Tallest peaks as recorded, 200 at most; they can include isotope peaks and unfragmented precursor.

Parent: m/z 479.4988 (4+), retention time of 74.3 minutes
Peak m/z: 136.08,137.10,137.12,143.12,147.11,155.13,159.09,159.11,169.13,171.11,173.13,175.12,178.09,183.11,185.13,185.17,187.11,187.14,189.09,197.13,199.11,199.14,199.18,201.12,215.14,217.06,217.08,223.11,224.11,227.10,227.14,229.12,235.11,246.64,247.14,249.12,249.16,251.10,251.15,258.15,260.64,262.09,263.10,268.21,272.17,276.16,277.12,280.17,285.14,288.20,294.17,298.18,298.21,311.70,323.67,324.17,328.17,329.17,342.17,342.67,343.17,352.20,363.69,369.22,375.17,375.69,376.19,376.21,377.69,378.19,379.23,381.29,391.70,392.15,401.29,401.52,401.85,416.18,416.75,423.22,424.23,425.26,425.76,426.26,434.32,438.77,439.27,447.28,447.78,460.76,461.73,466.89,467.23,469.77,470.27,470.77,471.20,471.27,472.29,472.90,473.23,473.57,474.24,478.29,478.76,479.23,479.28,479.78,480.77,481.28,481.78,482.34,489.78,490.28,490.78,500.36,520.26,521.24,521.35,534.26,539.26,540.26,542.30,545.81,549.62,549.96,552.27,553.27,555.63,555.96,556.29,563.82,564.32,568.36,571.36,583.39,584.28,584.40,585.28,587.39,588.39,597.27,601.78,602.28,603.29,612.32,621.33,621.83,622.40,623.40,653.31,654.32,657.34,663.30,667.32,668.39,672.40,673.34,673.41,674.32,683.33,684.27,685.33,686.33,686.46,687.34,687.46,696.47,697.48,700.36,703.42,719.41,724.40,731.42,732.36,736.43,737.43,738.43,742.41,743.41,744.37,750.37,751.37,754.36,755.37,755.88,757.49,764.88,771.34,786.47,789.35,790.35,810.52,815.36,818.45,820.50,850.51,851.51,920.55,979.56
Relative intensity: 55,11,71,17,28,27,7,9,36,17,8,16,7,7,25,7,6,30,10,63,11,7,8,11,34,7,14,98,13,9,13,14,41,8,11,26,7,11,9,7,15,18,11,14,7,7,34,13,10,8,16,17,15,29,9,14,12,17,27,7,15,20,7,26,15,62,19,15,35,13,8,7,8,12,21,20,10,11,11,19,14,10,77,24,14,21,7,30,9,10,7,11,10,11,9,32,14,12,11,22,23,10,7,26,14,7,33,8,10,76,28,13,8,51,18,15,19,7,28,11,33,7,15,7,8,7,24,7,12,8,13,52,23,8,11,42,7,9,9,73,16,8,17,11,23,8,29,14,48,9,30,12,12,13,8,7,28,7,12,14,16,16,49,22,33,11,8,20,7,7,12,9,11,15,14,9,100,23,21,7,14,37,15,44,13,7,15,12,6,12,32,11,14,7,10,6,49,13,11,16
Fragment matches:
- 185.13: y1
- 298.21: y2
- 434.32: y3
- 521.35: y4
- 622.40: y5
- 311.70: y5 2+
- 737.43: y6
- 369.22: y6 2+
- 850.51: y7
- 425.76: y7 2+
- 979.56: y8
- 490.28: y8 2+
- 563.82: y9 2+
- 376.21: y9 3+
- 621.33: y10 2+
- 764.88: y13 2+
- 555.63: y14 3+
- 251.10: b2
- 474.24: b4
- 603.29: b5
- 674.32: b6
- 789.35: b7
- 719.41: y6-H2O
- 416.75: y7-H2O 2+
- 481.28: y8-H2O 2+
- 612.32: y10-H2O 2+
- 755.88: y13-H2O 2+
- 585.28: b5-H2O
- 771.34: b7-H2O
- 223.11: a2
- 392.15: int. DFE
- 424.23: int. K(+8)SEA
- 136.08: imm(Y)
- 224.11: a2 M+1
- 426.26: y7 2+ M+1
- 481.78: y8-H2O 2+ M+1
- 490.78: y8 2+ M+1
- 555.96: y14 3+ M+1
- 564.32: y9 2+ M+1
- 621.83: y10 2+ M+1
- 623.40: y5 M+1
- 738.43: y6 M+1
- 790.35: b7 M+1
- 851.51: y7 M+1
Leading candidate: SYK(+8)SEADFEIDTSK(+8)LR(+10) (near certain)
Precursor error: +4.2 ppm
Matched intensity: 32%
Cleavages seen: 14 of 15
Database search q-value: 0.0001
Precursor neutral mass: 1913.966 Da
Stretches of unproven order: S1-Y2

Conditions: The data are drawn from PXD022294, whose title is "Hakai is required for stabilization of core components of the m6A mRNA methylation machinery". The analysed material came from Drosophila melanogaster. Sample conditions: strain: S2R+; material: cells; silac mix: Hakai knockdown (heavy) vs lacZ control knockdown (light), forward. Enzymatic digestion was performed using trypsin. Acquisition: HCD on Q Exactive Plus.